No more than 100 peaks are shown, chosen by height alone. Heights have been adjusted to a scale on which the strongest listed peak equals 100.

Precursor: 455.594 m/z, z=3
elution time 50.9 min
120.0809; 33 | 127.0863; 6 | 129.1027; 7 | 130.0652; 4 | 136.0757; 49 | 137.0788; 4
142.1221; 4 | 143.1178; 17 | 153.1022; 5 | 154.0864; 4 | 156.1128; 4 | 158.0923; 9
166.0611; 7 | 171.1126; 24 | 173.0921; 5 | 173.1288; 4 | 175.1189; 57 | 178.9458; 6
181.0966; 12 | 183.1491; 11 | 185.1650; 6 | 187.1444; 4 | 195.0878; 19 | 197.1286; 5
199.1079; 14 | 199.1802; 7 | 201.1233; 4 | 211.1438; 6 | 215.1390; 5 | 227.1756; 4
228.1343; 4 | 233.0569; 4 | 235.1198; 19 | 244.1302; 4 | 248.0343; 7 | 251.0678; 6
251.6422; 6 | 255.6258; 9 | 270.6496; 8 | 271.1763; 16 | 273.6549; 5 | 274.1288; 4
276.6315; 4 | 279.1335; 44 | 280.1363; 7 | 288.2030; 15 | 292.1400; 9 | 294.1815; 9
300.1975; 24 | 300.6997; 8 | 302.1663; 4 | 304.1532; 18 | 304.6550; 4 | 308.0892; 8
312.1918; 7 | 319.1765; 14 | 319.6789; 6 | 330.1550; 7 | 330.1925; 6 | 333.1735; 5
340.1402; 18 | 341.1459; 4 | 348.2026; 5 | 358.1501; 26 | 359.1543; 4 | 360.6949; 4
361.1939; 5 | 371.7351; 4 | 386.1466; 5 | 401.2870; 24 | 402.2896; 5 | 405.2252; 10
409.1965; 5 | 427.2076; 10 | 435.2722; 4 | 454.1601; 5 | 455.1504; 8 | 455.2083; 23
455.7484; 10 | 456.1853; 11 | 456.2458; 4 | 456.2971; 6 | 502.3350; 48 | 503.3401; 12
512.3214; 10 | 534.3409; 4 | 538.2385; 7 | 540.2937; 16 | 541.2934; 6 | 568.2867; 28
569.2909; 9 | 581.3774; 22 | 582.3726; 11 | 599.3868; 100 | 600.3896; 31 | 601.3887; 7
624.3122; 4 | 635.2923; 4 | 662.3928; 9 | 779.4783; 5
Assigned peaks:
175.1189: y1
288.2030: y2
401.2870: y3
502.3350: y4
599.3868: y5
300.1975: y5++
211.1438: b2
348.2026: b3
405.2252: b4
568.2867: b5
333.1735: b6++
158.0923: y1-NH3
271.1763: y2-NH3
581.3774: y5-H2O
779.4783: y7-H2O
330.1925: b3-H2O
183.1491: a2
540.2937: a5
171.1126: internal PT-CO
181.0966: internal PT-H2O
187.1444: internal TI-CO
195.0878: internal HG
197.1286: internal TI-H2O
199.1079: internal PT
199.1802: internal II-CO
215.1390: internal TI
227.1756: internal II
235.1198: internal PH
292.1400: internal PHG
294.1815: internal PTI-H2O
312.1918: internal PTI
358.1501: internal HGY
136.0757: immonium Y
137.0788: immonium Y isotope
300.6997: y5++ isotope
359.1543: internal HGY isotope
402.2896: y3 isotope
503.3401: y4 isotope
541.2934: a5 isotope
569.2909: b5 isotope
600.3896: y5 isotope
601.3887: y5 2nd isotope
Sequence: LPHGYPTPTIIR
Confidence: high
Modified residues: none
Elemental formula: C64H101N17O16
Explained intensity: 61%
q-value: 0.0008
Protein: Adrenodoxin reductase (PTSG_00696, F2TX79)
Residues: 409-420
Measured neutral mass: 1363.760 Da
Stretches of unproven order: L1-P2

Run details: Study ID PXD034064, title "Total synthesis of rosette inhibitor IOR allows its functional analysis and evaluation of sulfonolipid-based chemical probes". The digestion used trypsin.